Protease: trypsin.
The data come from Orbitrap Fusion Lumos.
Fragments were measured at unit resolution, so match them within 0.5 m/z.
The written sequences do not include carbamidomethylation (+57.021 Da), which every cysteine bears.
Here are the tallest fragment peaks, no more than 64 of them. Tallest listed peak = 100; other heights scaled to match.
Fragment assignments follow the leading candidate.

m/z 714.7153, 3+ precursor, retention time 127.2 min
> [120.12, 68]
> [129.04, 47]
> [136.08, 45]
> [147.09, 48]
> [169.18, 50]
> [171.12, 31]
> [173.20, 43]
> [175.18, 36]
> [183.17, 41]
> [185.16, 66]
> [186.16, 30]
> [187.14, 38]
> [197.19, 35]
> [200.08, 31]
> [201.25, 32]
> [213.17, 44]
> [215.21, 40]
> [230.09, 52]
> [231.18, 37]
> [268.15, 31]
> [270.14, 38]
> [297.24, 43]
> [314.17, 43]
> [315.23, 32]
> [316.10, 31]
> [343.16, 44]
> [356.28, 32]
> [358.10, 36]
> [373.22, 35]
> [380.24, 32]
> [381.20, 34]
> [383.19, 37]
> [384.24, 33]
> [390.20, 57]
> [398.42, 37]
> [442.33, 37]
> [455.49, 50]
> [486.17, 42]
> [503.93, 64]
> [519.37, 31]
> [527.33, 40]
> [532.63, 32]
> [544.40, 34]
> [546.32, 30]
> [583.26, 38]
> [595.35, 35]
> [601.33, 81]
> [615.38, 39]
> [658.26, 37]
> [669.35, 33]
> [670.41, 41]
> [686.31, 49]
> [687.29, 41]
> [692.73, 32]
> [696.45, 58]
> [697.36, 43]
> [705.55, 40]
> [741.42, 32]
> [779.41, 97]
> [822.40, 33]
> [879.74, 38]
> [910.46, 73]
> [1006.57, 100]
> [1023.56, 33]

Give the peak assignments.
* 147.09 = y1
* 546.32 = y5
* 822.40 = y7
* 1006.57 = y9
* 503.93 = y9++
* 595.35 = b5
* 779.41 = b7
* 910.46 = b8
* 1023.56 = b9
* 120.12 = immonium F

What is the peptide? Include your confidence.
[+42.0106]-PIPNMLAMLLPSFEATNLK
Est. probability: 99%

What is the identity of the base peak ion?
m/z 1006.57 corresponds to y9, i.e. the last 9 residues (PSFEATNLK), charge 1+.

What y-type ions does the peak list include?
y1, y5, y7 and y9.

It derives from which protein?
Putative virion structural protein 5 (SPN3US_0051, G5DEE4), residues 2 to 20.

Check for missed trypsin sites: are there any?
Missed sites: 0.